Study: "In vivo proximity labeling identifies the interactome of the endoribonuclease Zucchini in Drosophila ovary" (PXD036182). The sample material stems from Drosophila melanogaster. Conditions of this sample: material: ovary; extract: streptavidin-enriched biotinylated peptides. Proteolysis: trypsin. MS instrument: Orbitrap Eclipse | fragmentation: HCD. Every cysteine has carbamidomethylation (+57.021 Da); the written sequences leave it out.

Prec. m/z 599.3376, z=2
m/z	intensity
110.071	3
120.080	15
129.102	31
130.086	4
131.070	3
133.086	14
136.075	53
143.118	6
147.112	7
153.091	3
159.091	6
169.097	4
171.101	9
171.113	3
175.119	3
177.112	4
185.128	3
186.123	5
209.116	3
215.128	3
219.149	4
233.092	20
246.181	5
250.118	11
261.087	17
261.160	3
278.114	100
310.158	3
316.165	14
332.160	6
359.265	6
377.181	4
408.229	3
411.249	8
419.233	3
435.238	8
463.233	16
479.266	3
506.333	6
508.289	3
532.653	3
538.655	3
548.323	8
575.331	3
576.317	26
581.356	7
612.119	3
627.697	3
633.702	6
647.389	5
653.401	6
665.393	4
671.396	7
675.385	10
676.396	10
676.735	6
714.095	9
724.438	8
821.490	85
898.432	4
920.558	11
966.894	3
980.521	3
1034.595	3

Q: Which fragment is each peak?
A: y1 +K = 147.112 | y2 +V = 246.181 | y3 +L = 359.265 | y4 +F = 506.333 | y5 +F = 653.401 | y6 +A = 724.438 | y7 +P = 821.490 | y7++ = 411.249 | y8 +V = 920.558 | y9 +N = 1034.595 | b2 +YN = 278.114 | b3 +V = 377.181 | y1-H2O = 129.102 | y1-NH3 = 130.086 | b2-NH3 = 261.087 | a2 = 250.118 | internal PA = 169.097 | internal FL = 261.160 | internal PAF = 316.165 | internal FFL = 408.229 | internal PAFF = 463.233 | internal AFFL = 479.266 | internal PAFFL = 576.317 | internal PAFFLV = 675.385 | imm(F) = 120.080 | imm(Y) = 136.075

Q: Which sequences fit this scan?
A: YNVPAFFLVK (confidence 0.99)

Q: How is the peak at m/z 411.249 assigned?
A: The peak at m/z 411.249 is the ion y7++, which here means the last 7 residues (PAFFLVK), charge 2+.

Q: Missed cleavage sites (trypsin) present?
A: No missed cleavages.

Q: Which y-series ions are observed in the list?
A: y1, y2, y3, y4, y5, y6, y7, y8 and y9.

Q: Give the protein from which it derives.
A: Brahma associated protein 55kD (Bap55, Q7K012), residues 149 to 158.